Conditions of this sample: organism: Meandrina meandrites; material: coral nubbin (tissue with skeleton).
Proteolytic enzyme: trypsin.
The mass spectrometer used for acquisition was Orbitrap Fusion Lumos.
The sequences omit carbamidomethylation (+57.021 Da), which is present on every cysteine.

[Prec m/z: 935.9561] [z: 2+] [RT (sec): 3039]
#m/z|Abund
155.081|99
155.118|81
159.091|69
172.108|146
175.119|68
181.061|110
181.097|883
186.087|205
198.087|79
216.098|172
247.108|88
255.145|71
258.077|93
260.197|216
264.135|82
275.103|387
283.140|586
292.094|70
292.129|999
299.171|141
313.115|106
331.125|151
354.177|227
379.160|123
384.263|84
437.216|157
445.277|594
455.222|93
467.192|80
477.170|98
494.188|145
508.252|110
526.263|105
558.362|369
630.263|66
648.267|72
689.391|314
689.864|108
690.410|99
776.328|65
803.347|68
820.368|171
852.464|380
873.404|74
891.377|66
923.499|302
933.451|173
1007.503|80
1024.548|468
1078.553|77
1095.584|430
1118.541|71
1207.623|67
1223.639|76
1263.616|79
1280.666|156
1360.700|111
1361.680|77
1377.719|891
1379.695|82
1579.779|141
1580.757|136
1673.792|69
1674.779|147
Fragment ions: y2 260.197 | y4 445.277 | y5 558.362 | y7 852.464 | y8 923.499 | y9 1024.548 | y10 1095.584 | y11 1223.639 | y12 1280.666 | y13 1377.719 | y15 1579.779 | b2 292.129 | b3 379.160 | b4 494.188 | b6 648.267 | y10-17 1078.553 | y13-17 1360.700 | b2-17 275.103 | a2 264.135 | int(PG) 155.081 | int(GQ) 186.087 | int(QS-18) 198.087 | int(QS) 216.098 | int(PGQ) 283.140 | int(IGQ) 299.171 | int(QSD-18) 313.115 | int(QSD) 331.125 | int(PGQA) 354.177 | int(PGQAT) 455.222 | int(TAYM) 467.192 | int(PGQATA) 526.263
Candidates, best first:
* YQSDPGQATAYMIGQLK (near certain)
Formula: C82H127N21O27S | Calculated monoisotopic mass: 1869.8931 Da | Cleavages seen: 12 of 16